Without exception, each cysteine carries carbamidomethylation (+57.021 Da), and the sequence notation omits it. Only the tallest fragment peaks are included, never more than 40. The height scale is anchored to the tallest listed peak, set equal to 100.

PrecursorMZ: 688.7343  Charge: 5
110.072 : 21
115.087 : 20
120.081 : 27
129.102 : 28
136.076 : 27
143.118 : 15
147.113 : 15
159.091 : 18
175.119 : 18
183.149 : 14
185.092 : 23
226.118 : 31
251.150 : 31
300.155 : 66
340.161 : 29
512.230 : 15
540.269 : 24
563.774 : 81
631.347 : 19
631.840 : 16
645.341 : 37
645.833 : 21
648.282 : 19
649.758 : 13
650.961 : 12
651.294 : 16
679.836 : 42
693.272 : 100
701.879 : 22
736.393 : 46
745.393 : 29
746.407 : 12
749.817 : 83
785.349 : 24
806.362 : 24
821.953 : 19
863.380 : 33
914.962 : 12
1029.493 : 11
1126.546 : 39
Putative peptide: VSIHSLGHM(ox)TPILSPQNLLSCDTHHQQGCR (fairly high, 90%)
Modified residues: oxidation on M9
Precursor error: +0.2 ppm
Bonds covered: 13 of 29
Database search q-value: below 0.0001
Source protein: Tubulointerstitial nephritis antigen-like (Tinagl1, Q99JR5)
Protein positions: 241-270
Neutral mass: 3438.635 Da
Residues the ladder does not order: V1-T10, P11-I12, P15-Q16, C21-D22, T23-H24, Q26-C29
Marked peaks:
693.27: y11^2
749.82: y12^2
736.39: b14-H2O^2
645.34: b12^2
863.38: y14^2
251.15: int. IH
226.12: int. PQ
745.39: b14^2
340.16: int. PQN
806.36: y13^2
785.35: y6
540.27: b10^2
185.09: int. SP
701.88: b13^2
110.07: imm H
648.28: y5
175.12: y1
651.29: y16^3 iso1
512.23: y8^2
649.76: y10^2
650.96: y16^3
914.96: b17^2

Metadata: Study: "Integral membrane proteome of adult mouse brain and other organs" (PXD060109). In terms of species, the sample is from Mus musculus. Conditions of this sample: genotype: wild type; material: bladder; extract: integral membrane fraction (carbonate-extracted); time: adult. The digestion used trypsin.